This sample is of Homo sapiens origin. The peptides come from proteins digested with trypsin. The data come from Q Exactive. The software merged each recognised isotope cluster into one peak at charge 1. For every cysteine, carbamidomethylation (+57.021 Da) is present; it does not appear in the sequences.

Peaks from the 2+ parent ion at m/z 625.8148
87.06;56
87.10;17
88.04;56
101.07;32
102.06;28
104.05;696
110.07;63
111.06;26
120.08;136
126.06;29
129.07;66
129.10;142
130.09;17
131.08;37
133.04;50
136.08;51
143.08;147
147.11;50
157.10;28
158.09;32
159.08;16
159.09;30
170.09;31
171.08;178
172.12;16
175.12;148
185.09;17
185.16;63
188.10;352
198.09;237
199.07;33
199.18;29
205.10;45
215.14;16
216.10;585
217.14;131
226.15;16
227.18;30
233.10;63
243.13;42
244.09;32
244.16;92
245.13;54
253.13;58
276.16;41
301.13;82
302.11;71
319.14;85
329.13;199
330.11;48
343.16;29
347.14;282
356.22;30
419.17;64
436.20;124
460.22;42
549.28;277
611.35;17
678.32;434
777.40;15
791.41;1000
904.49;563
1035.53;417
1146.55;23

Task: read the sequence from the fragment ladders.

For the precursor at m/z 625.8148 in charge state 2+, the neutral mass is 1249.615 Da.

y ladder (C-terminus first), start = water + proton (19.018):
y1 175.12: +156.10 = R
y2 276.16: +101.04 = T
y3 436.20: +160.04 = C(+57.02)
y4 549.28: +113.08 = L/I
y5 678.32: +129.04 = E
y6 791.41: +113.09 = L/I
y7 904.49: +113.08 = L/I
y8 1035.53: +131.04 = M
Subtract the last y ion from the whole peptide (MH+): 215.09 = tentatively N + T, or Q + S, order unknown

From a start of one proton (1.007), the b ions read from the N-terminal end:
b2 216.10: +215.09 = tentatively N + T, or Q + S, order unknown
b3 347.14: +131.04 = M
b4 460.22: +113.08 = L/I

These steps get as far as {215.09}MLLELCTR, leaving the gaps open. Mass does not tell L from I, so L stands for either.

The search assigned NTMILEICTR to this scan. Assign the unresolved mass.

- NT: calculated 215.091, observed 215.09
Peptide mass: 1249.616 Da (calculated).

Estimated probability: 99%
Labelled peaks: 87.06 (a1), 102.06 (Imm-E), 104.05 (Imm-M), 133.04 (Imm-C(cam)), 158.09 (y1-NH3), 175.12 (y1), 188.10 (a2), 198.09 (b2-H2O), 199.07 (b2-NH3), 199.18 (int IL-CO), 205.10 (int TM-CO), 215.14 (int LE-CO), 216.10 (b2), 217.14 (int MI-CO), 227.18 (int IL), 233.10 (int TM), 243.13 (int LE), 245.13 (int MI), 276.16 (y2), 319.14 (a3), 329.13 (b3-H2O), 330.11 (b3-NH3), 347.14 (b3), 356.22 (int ILE), 419.17 (y3-NH3), 436.20 (y3), 460.22 (b4), 549.28 (y4), 678.32 (y5), 791.41 (y6), 904.49 (y7), 1035.53 (y8)